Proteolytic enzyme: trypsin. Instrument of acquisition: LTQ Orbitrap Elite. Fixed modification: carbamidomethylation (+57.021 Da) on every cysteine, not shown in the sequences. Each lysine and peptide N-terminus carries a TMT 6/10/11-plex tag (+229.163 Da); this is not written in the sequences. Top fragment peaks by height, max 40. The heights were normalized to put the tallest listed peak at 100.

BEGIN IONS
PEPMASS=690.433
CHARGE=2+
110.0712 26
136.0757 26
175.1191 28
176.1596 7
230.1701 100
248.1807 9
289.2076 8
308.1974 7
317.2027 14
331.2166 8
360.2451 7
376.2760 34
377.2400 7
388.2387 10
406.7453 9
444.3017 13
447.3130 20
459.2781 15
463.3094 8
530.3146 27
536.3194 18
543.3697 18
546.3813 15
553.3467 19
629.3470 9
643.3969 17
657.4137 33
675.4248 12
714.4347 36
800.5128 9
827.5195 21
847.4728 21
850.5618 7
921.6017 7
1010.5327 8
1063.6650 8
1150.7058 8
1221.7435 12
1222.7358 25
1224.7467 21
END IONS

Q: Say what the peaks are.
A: 175.1191 = y1; 553.3467 = y5; 1063.6650 = y11; 317.2027 = b1; 388.2387 = b2; 459.2781 = b3; 530.3146 = b4; 643.3969 = b5; 714.4347 = b6; 827.5195 = b7; 536.3194 = y5-NH3; 289.2076 = a1; 360.2451 = a2; 308.1974 = int(LPP); 230.1701 = tag ion

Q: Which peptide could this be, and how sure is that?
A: SAAAIALPPIAR, probability 99%

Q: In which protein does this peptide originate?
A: Lipopolysaccharide-responsive and beige-like anchor protein (Lrba, A0A0G2JYR4), residues 213 to 224.

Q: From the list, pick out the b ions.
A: b1, b2, b3, b4, b5, b6 and b7.